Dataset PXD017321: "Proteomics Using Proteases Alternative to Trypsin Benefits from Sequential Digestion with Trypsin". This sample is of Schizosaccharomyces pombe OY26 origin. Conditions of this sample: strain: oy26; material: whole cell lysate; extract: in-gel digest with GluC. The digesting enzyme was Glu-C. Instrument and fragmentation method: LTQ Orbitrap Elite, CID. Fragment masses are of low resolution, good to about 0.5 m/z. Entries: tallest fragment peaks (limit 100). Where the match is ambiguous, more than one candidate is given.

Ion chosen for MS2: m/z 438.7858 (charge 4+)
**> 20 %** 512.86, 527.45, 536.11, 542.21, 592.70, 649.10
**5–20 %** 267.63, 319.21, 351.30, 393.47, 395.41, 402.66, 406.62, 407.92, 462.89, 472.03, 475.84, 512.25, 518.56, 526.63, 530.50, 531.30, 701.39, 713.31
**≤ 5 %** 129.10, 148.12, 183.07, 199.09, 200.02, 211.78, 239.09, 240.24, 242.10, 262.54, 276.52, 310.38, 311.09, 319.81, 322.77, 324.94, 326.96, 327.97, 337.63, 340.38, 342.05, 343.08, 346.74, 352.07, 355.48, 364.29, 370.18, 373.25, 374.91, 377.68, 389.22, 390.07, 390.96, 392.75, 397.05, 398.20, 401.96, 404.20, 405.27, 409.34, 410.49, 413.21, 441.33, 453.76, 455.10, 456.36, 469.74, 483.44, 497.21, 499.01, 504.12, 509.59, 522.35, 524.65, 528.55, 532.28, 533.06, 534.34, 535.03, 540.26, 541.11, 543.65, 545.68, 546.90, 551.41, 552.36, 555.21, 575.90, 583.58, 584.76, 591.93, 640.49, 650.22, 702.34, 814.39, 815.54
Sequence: KAQKLIQKLGLKRVE, 0.99
Elemental formula: C79H146N24O20; Theoretical neutral mass: 1751.1145 Da; Mass error: -0.2 ppm; Intensity explained: 47%; Cleavages seen: 10 of 14; Protein: Nascent polypeptide-associated complex subunit alpha (egd2, P87147); Protein positions: 26-40; Species: Schizosaccharomyces pombe; Observed mass: 1751.114 Da; Residues the ladder does not order: G10-L11, K12-E15
Peak labels:
531.30: y4
701.39: y6
407.92: y7 2+
472.03: y8 2+
536.11: y9 2+
592.70: y10 2+
395.41: y10 3+
649.10: y11 2+
713.31: y12 2+
518.56: y13 3+
542.21: y14 3+
456.36: b4
526.63: b9 2+
532.28: y4 isotope
702.34: y6 isotope